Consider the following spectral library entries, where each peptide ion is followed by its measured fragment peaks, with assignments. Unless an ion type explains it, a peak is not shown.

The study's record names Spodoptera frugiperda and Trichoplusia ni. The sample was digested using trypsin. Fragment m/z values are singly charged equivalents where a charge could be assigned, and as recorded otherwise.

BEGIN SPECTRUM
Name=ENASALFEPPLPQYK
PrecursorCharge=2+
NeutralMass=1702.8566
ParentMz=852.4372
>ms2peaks
1. 120.081, 39 "imm(F)"
2. 195.114, 29 "PP internal"
3. 226.083, 31 "b_2-18"
4. 226.118, 50 "PQ internal"
5. 244.093, 44 "b_2"
6. 297.120, 37 "b_3-18"
7. 308.195, 32 "PPL internal"
8. 310.176, 83 "y_2"
9. 384.151, 41 "b_4-18"
10. 389.180, 36 "PQY internal"
11. 455.191, 101 "b_5-18"
12. 535.289, 479 "y_4"
13. 745.426, 97 "y_6"
14. 842.477, 999 "y_7"
15. 953.506, 94 "y_8-18"
16. 1118.586, 234 "y_9"
17. 1231.668, 38 "y_10"
18. 1389.739, 32 "y_12"
END SPECTRUM
How sure: very strong

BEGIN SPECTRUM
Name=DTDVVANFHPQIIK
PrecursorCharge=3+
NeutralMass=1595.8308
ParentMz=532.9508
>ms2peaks
1. 120.081, 27 "imm(F)"
2. 129.102, 79 "y_1-18"
3. 130.087, 88 "y_1-17"
4. 143.118, 29 "VA-28 internal"
5. 147.113, 181 "y_1"
6. 171.113, 31 "VA internal"
7. 171.149, 58 "VV-28 internal"
8. 186.087, 19 "AN internal"
9. 187.108, 238 "DV-28 internal"
10. 189.087, 495 "a_2"
11. 199.072, 299 "b_2-18"
12. 199.145, 68 "VV internal"
13. 215.103, 190 "DV internal"
14. 217.082, 250 "b_2"
15. 226.119, 65 "PQ internal"
16. 260.198, 149 "y_2"
17. 285.156, 51 "VAN internal"
18. 314.099, 250 "b_3-18"
19. 314.171, 98 "DVV internal"
20. 316.148, 16 "TDV internal"
21. 332.109, 295 "b_3"
22. 339.204, 66 "PQI internal"
23. 368.228, 22 "y_6^2"
24. 373.279, 20 "y_3"
25. 403.183, 28 "a_4"
26. 413.168, 20 "b_4-18"
27. 431.178, 59 "b_4"
28. 452.284, 28 "PQII internal"
29. 470.215, 56 "ANFH internal"
30. 498.785, 91 "y_8^2"
31. 499.291, 91 "y_8^2 iso1"
32. 501.341, 19 "y_4"
33. 598.394, 703 "y_5"
34. 735.453, 237 "y_6"
35. 882.518, 173 "y_7"
36. 996.564, 286 "y_8"
37. 1067.603, 999 "y_9"
38. 1166.669, 669 "y_10"
39. 1265.739, 162 "y_11"
40. 1380.769, 176 "y_12"
END SPECTRUM
How sure: very strong

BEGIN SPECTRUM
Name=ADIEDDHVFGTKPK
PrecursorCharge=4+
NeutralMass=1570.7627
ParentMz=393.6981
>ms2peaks
1. 120.081, 231 "imm(F)"
2. 129.103, 681 "y_1-18"
3. 130.086, 56 "y_1-17"
4. 147.114, 247 "y_1"
5. 159.077, 265 "a_2"
6. 187.072, 147 "b_2"
7. 226.155, 241 "y_2-18"
8. 244.166, 999 "y_2"
9. 352.162, 59 "DHV internal"
10. 368.121, 232 "DDH internal"
11. 372.260, 50 "y_3"
12. 467.186, 66 "DDHV internal"
13. 497.162, 438 "EDDH internal"
14. 514.783, 48 "y_9^2"
15. 530.328, 296 "y_5"
16. 572.297, 162 "y_10^2"
17. 627.810, 341 "y_11-18^2"
18. 677.398, 711 "y_6"
19. 776.464, 354 "y_7"
20. 913.528, 244 "y_8"
21. 1272.624, 364 "y_11"
END SPECTRUM
How sure: very strong

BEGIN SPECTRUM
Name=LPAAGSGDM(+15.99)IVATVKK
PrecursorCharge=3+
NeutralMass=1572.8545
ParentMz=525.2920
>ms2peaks
1. 129.102, 259 "y_1-18"
2. 130.086, 27 "y_1-17"
3. 141.103, 93 "PA-28 internal"
4. 147.113, 128 "y_1"
5. 169.097, 109 "PA internal"
6. 183.149, 145 "a_2"
7. 211.144, 144 "b_2"
8. 240.134, 50 "PAA internal"
9. 273.685, 30 "y_5^2"
10. 275.208, 217 "y_2"
11. 297.155, 25 "PAAG internal"
12. 323.219, 29 "y_6^2"
13. 374.278, 48 "y_3"
14. 475.325, 207 "y_4"
15. 487.596, 170 "y_15^3"
16. 546.362, 950 "y_5"
17. 579.335, 136 "y_12-64^2"
18. 611.325, 38 "y_12^2"
19. 645.431, 999 "y_6"
20. 669.318, 386 "b_8"
21. 758.518, 212 "y_7"
22. 798.350, 95 "b_9-18"
23. 816.356, 828 "b_9"
24. 901.450, 31 "a_10"
25. 929.444, 142 "b_10"
26. 1228.692, 126 "y_13-64"
27. 1292.695, 315 "y_13"
28. 1363.719, 339 "y_14"
29. 1396.775, 493 "y_15-64"
30. 1460.785, 266 "y_15"
END SPECTRUM
How sure: very strong